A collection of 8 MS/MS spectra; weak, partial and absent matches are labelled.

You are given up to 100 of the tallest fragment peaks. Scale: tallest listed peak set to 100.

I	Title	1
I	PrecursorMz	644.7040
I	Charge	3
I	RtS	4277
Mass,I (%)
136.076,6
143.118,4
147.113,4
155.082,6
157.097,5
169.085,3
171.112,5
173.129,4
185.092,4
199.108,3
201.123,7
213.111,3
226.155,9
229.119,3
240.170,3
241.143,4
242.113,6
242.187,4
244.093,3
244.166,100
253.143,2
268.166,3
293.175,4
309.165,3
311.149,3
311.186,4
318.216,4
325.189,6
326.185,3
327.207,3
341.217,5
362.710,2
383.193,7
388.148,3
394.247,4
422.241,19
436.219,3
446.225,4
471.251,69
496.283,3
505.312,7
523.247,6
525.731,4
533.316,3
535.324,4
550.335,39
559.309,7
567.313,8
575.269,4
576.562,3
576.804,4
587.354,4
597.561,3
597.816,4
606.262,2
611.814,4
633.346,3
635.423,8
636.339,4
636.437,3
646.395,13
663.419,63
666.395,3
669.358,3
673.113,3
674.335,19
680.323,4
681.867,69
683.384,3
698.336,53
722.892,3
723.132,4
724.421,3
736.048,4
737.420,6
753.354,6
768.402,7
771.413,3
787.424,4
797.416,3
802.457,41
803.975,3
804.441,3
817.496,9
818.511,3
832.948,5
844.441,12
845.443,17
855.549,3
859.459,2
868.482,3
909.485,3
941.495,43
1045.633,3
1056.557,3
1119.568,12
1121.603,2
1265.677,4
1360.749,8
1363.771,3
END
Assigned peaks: {"244.166": "y2", "471.251": "y9²⁺", "681.867": "y14²⁺", "941.495": "y9", "802.457": "y16²⁺", "422.241": "PPGGI internal", "674.335": "y6", "844.441": "y8", "226.155": "y2-H2O", "559.309": "y5", "201.123": "LS internal", "383.193": "PGID internal", "155.082": "PG internal", "325.189": "PGGI internal", "171.112": "GI internal", "446.225": "y4", "242.187": "KL internal", "1265.677": "y13", "787.424": "y7", "143.118": "GI-CO internal", "147.113": "y1", "173.129": "LS-CO internal", "229.119": "ID internal", "268.166": "GIP internal", "633.346": "y13²⁺"}
Candidates, best first:
#1 [Acetyl]-TGKKLPPGGIPGIDLSDPK, 90%
Intensity explained: 49%

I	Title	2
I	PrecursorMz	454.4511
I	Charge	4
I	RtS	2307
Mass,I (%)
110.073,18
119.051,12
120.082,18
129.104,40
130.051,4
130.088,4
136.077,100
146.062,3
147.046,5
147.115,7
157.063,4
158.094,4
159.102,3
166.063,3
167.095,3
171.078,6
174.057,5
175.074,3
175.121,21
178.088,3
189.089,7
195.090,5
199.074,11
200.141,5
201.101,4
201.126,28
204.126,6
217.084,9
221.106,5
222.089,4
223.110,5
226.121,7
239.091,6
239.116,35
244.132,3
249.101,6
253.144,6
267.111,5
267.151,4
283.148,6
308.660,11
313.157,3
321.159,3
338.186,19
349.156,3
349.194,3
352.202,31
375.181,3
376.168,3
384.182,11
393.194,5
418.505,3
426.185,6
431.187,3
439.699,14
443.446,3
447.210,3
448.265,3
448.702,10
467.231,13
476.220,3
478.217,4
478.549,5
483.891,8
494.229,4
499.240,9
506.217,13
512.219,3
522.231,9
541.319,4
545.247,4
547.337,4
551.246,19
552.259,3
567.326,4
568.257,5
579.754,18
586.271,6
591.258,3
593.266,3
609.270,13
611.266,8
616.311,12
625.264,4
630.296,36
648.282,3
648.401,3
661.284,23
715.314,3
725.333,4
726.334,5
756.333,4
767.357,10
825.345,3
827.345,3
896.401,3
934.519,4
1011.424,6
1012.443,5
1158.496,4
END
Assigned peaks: {"136.077": "imm(Y)", "630.296": "y4", "239.116": "EH-CO internal", "661.284": "y9²⁺", "175.121": "y1", "551.246": "y12³⁺", "338.186": "y2", "579.754": "y8²⁺", "110.073": "imm(H)", "120.082": "imm(F)", "439.699": "y6-H2O²⁺", "467.231": "y3", "506.217": "y7²⁺", "384.182": "y5²⁺", "767.357": "y5", "448.702": "y6²⁺", "522.231": "y11³⁺", "483.891": "y10³⁺", "249.101": "EH-H2O internal", "1011.424": "y7", "223.110": "a2", "267.111": "EH internal", "725.333": "y10²⁺", "1158.496": "y8", "494.229": "b4", "158.094": "y1-NH3", "896.401": "y6", "476.220": "b4-H2O", "244.132": "DK internal", "321.159": "y2-NH3"}
Candidates, best first:
#1 YSDKYFDEHYEYR, 99%
Intensity explained: 51%
Protein match: Cyclin-dependent kinases regulatory subunit 2 (CKS2, P33552)
Organism: Homo sapiens

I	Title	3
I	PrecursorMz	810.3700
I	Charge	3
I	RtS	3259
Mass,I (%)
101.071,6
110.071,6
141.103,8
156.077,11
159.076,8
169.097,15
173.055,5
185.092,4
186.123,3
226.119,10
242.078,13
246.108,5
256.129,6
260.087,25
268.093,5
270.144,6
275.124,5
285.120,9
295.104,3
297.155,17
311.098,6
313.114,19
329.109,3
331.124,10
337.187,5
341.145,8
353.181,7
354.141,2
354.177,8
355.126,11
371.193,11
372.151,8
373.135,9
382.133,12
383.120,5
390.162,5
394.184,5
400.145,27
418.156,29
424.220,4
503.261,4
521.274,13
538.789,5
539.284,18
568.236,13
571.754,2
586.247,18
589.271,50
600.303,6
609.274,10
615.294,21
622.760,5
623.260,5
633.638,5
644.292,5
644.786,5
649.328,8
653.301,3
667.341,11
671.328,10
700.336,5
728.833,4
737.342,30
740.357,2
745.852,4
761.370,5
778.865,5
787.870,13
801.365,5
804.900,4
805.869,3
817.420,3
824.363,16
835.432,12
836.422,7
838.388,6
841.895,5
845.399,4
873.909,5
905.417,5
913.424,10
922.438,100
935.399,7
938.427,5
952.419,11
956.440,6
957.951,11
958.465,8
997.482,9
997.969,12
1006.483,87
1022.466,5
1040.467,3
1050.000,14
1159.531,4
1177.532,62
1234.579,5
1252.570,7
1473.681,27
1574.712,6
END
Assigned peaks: {"922.438": "y17²⁺", "1006.483": "y19²⁺", "1177.532": "y10", "589.271": "y10²⁺", "418.156": "b5", "400.145": "b5-H2O", "1473.681": "y13", "260.087": "b3", "313.114": "b4-H2O", "539.284": "PAPATT internal", "586.247": "b7", "297.155": "PAQ internal", "824.363": "y7", "169.097": "PA internal", "1050.000": "y20²⁺", "242.078": "b3-H2O", "568.236": "b7-H2O", "787.870": "y14²⁺", "997.969": "y19-NH3²⁺", "156.077": "y1", "371.193": "PATT internal", "952.419": "y8", "957.951": "y18²⁺", "609.274": "y5", "913.424": "y17-H2O²⁺", "331.124": "b4", "226.119": "QP internal", "997.482": "y19-H2O²⁺", "354.177": "QPQ internal", "159.076": "SA internal", "141.103": "PA-CO internal", "353.181": "SPAP internal", "935.399": "y8-NH3", "1252.570": "b14", "256.129": "ASP internal", "110.071": "imm(H)", "101.071": "imm(Q)", "838.388": "y15²⁺", "1574.712": "y14", "270.144": "PAT internal", "956.440": "b11", "390.162": "a5", "1234.579": "b14-H2O", "644.786": "y11-NH3²⁺", "394.184": "y3", "938.427": "b11-H2O", "173.055": "b2", "275.124": "y2-H2O", "337.187": "PAPA internal", "778.865": "y14-H2O²⁺", "246.108": "SAS internal", "873.909": "y16²⁺", "644.292": "y11-H2O²⁺", "1159.531": "y10-H2O", "185.092": "SP internal", "728.833": "y13-NH3²⁺", "653.301": "y11²⁺"}
Candidates, best first:
#1 GDSASPAPATTPAQPQQSQSQTHH, 99%
Intensity explained: 74%
Protein match: Ubiquitin-associated protein 2 (UBAP2, Q5T6F2)
Organism: Homo sapiens

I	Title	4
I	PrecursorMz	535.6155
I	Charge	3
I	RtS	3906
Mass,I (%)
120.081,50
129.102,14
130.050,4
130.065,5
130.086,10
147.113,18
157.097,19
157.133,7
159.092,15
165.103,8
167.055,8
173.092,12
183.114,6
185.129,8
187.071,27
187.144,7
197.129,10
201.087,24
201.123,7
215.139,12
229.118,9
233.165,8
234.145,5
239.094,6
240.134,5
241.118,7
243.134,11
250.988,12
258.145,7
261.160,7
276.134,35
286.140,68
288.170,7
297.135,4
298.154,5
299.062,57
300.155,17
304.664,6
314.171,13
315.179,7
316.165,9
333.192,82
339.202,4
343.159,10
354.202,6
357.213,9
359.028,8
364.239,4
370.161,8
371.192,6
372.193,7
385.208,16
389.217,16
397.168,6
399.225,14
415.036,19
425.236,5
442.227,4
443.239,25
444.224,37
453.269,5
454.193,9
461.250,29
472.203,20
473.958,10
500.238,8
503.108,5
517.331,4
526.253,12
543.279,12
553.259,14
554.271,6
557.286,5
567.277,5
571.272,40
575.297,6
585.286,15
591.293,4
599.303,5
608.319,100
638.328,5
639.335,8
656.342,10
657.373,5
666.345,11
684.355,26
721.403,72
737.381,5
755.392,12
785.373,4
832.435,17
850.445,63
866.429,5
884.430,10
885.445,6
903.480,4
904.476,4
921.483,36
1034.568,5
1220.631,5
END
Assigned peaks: {"608.319": "y4", "333.192": "y2", "721.403": "y5", "286.140": "b3", "850.445": "y6", "120.081": "imm(F)", "571.272": "b6", "444.224": "y3-NH3", "921.483": "y7", "276.134": "FQ internal", "461.250": "y3", "187.071": "GE internal", "684.355": "b7", "443.239": "y3-H2O", "201.087": "AE internal", "157.097": "b2", "147.113": "y1", "300.155": "GEL internal", "832.435": "y6-H2O", "389.217": "LFQ internal", "385.208": "b4", "159.092": "imm(W)", "129.102": "a2", "399.225": "VGEL internal", "553.259": "b6-H2O", "314.171": "ELA internal", "543.279": "a6", "173.092": "AE-CO internal", "215.139": "EL-CO internal", "755.392": "b8", "666.345": "b7-H2O", "243.134": "EL internal", "884.430": "b9", "130.086": "y1-NH3", "343.159": "GEVG internal", "316.165": "y2-NH3", "229.118": "EV internal", "357.213": "a4", "185.129": "LA internal", "233.165": "LF-CO internal", "258.145": "a3", "201.123": "EV-CO internal", "261.160": "LF internal", "157.133": "LA-CO internal", "315.179": "y2-H2O", "371.192": "GELA internal", "304.664": "y4²⁺", "575.297": "LFQW internal", "1220.631": "y10", "866.429": "b9-H2O", "1034.568": "y8", "737.381": "b8-H2O", "442.227": "b5", "591.293": "y4-NH3", "904.476": "y7-H2O M+1", "903.480": "y7-H2O"}
Candidates, best first:
#1 VGEVGELAELFQWK, 99%
Intensity explained: 75%
Protein match: dCTP pyrophosphatase 1 (DCTPP1, Q9H773)
Organism: Homo sapiens

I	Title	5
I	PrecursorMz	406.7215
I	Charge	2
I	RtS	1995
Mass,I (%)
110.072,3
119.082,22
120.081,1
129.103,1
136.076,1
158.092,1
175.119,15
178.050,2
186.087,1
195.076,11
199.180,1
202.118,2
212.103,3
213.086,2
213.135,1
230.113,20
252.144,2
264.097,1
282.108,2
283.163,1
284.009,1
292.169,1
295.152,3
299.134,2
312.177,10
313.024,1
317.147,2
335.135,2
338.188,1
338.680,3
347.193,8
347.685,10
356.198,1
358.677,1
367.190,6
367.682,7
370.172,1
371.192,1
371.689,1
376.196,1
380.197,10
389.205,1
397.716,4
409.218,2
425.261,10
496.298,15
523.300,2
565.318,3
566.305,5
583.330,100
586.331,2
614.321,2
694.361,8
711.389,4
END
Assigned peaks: {"583.330": "y5", "230.113": "b2", "496.298": "y4", "175.119": "y1", "347.685": "y6-NH3²⁺", "312.177": "y2", "425.261": "y3", "347.193": "y6-H2O²⁺", "694.361": "y6-NH3", "566.305": "y5-NH3", "397.716": "prec-H2O²⁺", "711.389": "y6", "110.072": "imm(H)", "212.103": "b2-H2O", "565.318": "y5-H2O", "295.152": "y2-NH3", "317.147": "b3", "409.218": "SALH internal", "299.134": "b3-H2O", "213.086": "b2-NH3", "202.118": "a2", "292.169": "y5²⁺", "283.163": "y5-H2O²⁺", "356.198": "y6²⁺", "158.092": "y1-NH3", "370.172": "b4-H2O"}
Candidates, best first:
#1 TQSALHR, 99%
Intensity explained: 72%
Protein match: Sodium channel modifier 1 (SCNM1, Q9BWG6)
Organism: Homo sapiens

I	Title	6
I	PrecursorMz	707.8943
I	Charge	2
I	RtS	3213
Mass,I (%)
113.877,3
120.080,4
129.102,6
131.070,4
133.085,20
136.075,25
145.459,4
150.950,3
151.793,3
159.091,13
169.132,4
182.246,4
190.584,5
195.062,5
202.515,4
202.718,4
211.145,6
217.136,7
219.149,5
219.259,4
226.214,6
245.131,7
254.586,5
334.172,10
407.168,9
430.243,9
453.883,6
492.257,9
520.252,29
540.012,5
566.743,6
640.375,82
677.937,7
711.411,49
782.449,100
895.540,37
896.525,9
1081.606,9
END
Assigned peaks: {"782.449": "y8", "640.375": "y6", "711.411": "y7", "895.540": "y9", "520.252": "b4", "136.075": "imm(Y)", "159.091": "imm(W)", "334.172": "b3", "492.257": "a4", "430.243": "y4", "1081.606": "y10", "407.168": "GYW internal", "211.145": "PL internal"}
Candidates, best first:
#1 LGYWIAAPLPGTR, 99%
Intensity explained: 74%
Protein match: Protein FAM171B (FAM171B, Q6P995)
Organism: Homo sapiens

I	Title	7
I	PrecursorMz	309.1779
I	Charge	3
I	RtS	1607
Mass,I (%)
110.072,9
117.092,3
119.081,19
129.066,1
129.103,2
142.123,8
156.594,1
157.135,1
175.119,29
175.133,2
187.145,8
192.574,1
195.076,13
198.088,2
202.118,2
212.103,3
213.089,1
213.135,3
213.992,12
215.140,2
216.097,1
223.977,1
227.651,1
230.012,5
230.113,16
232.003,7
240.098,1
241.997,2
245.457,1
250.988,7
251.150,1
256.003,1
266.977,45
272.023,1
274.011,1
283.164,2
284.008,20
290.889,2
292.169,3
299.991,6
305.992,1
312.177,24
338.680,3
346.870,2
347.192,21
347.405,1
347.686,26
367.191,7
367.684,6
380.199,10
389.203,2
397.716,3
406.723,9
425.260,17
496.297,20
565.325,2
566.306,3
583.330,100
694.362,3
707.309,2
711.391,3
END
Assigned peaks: {"583.330": "y5", "175.119": "y1", "347.686": "y6-NH3²⁺", "312.177": "y2", "347.192": "y6-H2O²⁺", "496.297": "y4", "425.260": "y3", "230.113": "TQ internal", "110.072": "imm(H)", "406.723": "y7²⁺", "187.145": "a2", "213.135": "y3²⁺", "694.362": "y6-NH3", "397.716": "y7-H2O²⁺", "566.306": "y5-NH3", "212.103": "TQ-H2O internal", "292.169": "y5²⁺", "711.391": "y6", "215.140": "b2", "565.325": "y5-H2O", "202.118": "TQ-CO internal", "283.164": "y5-H2O²⁺", "198.088": "QS-H2O internal", "216.097": "QS internal", "251.150": "LH internal", "156.594": "y2²⁺"}
Candidates, best first:
#1 ITQSALHR, 99%
Intensity explained: 61%
Protein match: Sodium channel modifier 1 (SCNM1, Q9BWG6)
Organism: Homo sapiens

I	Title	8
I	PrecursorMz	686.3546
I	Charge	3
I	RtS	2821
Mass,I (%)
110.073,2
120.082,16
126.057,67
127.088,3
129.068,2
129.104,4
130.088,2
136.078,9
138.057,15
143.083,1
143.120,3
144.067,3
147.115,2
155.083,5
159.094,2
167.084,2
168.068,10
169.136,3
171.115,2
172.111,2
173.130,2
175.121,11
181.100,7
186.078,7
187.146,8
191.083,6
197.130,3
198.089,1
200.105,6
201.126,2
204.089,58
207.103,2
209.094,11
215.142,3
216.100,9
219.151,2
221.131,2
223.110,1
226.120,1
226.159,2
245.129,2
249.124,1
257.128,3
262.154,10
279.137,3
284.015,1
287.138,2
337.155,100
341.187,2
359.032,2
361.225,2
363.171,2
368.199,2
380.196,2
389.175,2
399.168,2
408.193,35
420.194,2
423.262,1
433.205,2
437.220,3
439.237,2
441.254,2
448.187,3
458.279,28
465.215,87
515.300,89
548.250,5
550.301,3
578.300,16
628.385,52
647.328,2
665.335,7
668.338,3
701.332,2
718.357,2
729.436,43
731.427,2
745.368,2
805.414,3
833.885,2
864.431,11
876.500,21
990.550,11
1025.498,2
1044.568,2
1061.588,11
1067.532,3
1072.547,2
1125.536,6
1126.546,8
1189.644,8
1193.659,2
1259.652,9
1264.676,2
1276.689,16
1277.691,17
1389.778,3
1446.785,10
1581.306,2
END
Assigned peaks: {"515.300": "y5", "628.385": "y6", "729.436": "y7", "458.279": "y4", "876.500": "y8", "1277.691": "y12 M+1", "120.082": "imm(F)", "1276.689": "y12", "990.550": "y9", "175.121": "y1", "1061.588": "y10", "262.154": "y2", "1446.785": "y14", "1259.652": "y12-NH3", "1189.644": "y11", "257.128": "QAG internal", "1067.532": "b11", "1389.778": "y13", "1044.568": "y10-NH3", "287.138": "a3", "363.171": "NFT internal", "245.129": "y2-NH3", "341.187": "GPVS internal", "221.131": "y4-NH3²⁺", "441.254": "y4-NH3", "361.225": "y3", "172.111": "y3-H2O²⁺"}
Candidates, best first:
#1 GQ[Deamidated]QPQAGLSQANFTLGPVSR, 50%
#2 GQQ[Deamidated]PQAGLSQANFTLGPVSR, 25%
#3 GQQPQ[Deamidated]AGLSQANFTLGPVSR, 20%
Too few site-determining ions to place the modification firmly.
Protein match: Leukocyte immunoglobulin-like receptor subfamily B member 5 (LILRB5, O75023)
Organism: Homo sapiens

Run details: Organism of origin: Homo sapiens. MS/MS fragmentation: HCD.